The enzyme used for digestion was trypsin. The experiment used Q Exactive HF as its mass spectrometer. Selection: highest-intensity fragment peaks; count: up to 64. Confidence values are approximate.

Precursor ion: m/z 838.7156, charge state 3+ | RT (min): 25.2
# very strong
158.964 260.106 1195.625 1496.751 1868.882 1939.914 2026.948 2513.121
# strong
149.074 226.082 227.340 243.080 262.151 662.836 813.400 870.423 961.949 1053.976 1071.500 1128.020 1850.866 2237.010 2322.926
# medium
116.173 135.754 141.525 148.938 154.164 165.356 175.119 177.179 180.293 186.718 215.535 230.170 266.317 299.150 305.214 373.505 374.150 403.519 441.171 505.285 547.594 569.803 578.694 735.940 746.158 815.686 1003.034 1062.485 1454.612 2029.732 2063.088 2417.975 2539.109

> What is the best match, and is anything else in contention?
- MQNNSAENETAEGEEK[TMTpro]GESR (prob. 99%)

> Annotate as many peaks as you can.
y1 175.12, b2-17 243.08, b2 260.11, y2 262.15, tag ion 305.21, b3 374.15, y6^2 505.29, y7^2 569.80, y9^2 662.84, y12^2 813.40, y13^2 870.42, y15-17^2 961.95, b17^2 1062.49, y18^2 1128.02, y8 1195.63, y11 1496.75, y14-18 1850.87, y14 1868.88, y15 1939.91, y16 2026.95, y18-18 2237.01

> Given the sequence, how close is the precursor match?
The calculated m/z is 838.7160, so the error is -0.4 ppm.

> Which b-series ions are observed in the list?
b2, b3 and b17.

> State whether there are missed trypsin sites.
1 missed: after K16.